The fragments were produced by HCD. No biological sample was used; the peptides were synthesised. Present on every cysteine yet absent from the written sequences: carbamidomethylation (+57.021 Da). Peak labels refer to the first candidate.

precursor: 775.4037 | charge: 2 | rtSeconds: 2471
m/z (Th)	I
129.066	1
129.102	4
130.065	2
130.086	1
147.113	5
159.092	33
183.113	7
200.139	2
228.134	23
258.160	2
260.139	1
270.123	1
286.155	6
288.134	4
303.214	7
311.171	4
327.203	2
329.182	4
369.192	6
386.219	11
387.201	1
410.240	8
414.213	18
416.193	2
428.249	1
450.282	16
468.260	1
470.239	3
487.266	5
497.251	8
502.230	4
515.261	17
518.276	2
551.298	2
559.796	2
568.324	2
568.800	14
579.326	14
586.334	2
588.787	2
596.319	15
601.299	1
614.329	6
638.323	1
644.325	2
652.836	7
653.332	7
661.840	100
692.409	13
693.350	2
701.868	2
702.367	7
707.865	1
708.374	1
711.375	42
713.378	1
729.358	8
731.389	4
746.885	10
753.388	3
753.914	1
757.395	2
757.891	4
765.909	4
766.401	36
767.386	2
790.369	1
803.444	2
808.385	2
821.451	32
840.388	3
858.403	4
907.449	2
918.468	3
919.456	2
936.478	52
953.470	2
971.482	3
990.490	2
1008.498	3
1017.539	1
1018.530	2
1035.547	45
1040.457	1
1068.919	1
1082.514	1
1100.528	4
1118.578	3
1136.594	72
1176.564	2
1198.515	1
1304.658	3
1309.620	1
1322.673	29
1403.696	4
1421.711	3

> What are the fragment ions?
y1 (147.113); y2 (303.214); y3 (450.282); y4 (579.326); y5 (692.409); y6 (821.451); y7 (936.478); y8 (1035.547); y8++ (518.276); y9 (1136.594); y9++ (568.800); y10 (1322.673); y10++ (661.840); y11++ (711.375); b2 (129.066); b3 (228.134); b4 (414.213); b5 (515.261); b6 (614.329); b7 (729.358); b8 (858.403); b9 (971.482); b10 (1100.528); b12 (1403.696); y1-H2O (129.102); y1-NH3 (130.086); y6-H2O (803.444); y7-H2O (918.468); y7-NH3 (919.456); y8-H2O (1017.539); y9-H2O (1118.578); y9-H2O++ (559.796); y10-H2O (1304.658); y10-H2O++ (652.836); y10-NH3++ (653.332); y11-H2O++ (702.367); b5-H2O (497.251); b6-H2O (596.319); b8-H2O (840.388); b9-H2O (953.470); b10-H2O (1082.514); b12-H2O++ (693.350); a3 (200.139); a4 (386.219); a5 (487.266); a6 (586.334); precursor-H2O++ (766.401); int. VW-CO (258.160); int. WT-CO (260.139); int. WT-H2O (270.123); int. VW (286.155); int. WT (288.134); int. VWT-H2O (369.192); int. VWT (387.201); int. WTVD (502.230); imm. W (159.092)

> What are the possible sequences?
GAVWTVDELEFRK
Match probability: 0.99
Could also be: none

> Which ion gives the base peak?
The identity of the m/z 661.840 peak is y10++: the last 10 residues (WTVDELEFRK), charge 2+.

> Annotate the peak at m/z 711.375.
m/z 711.375 is identified as y11++, representing the last 11 residues (VWTVDELEFRK), charge 2+.